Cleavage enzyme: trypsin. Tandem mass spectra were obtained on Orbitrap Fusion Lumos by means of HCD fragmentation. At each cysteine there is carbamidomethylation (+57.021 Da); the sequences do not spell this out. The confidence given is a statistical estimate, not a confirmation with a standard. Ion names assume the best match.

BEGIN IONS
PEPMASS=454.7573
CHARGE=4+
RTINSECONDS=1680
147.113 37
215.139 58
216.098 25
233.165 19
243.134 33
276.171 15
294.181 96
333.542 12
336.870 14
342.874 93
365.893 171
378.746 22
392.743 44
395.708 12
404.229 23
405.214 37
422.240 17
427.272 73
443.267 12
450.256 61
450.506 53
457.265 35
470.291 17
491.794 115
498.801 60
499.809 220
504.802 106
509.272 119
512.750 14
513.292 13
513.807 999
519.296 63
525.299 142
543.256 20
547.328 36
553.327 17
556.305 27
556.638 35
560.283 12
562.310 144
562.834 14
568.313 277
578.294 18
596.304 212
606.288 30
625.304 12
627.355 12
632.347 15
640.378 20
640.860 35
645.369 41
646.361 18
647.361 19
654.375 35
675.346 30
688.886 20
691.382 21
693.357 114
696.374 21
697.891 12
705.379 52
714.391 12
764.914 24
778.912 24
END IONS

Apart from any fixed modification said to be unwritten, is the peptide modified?
The answer is no.

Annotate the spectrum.
y1 (147.113), a2 (215.139), internal-SQ (216.098), b2 (243.134), y2-H2O (276.171), y2 (294.181), b9^3 (342.874), y7^2 (395.708), y3-H2O (404.229), y3-NH3 (405.214), y3 (422.240), precursor-H2O^4 (450.256), precursor-NH3^4 (450.506), b8^2 (470.291), b9-H2O^2 (504.802), y4 (509.272), b9^2 (513.807), y14^3 (525.299), b10-H2O^2 (553.327), y15^3 (568.313), y5-H2O (578.294), y5 (596.304), b12-H2O^2 (645.369), b12^2 (654.375), y6-H2O (675.346), b13-H2O^2 (688.886), y6 (693.357), b13^2 (697.891)

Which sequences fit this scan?
LEVRVVRSSPPSSQFK
Confidence: confident

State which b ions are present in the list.
b2, b8, b9, b12 and b13.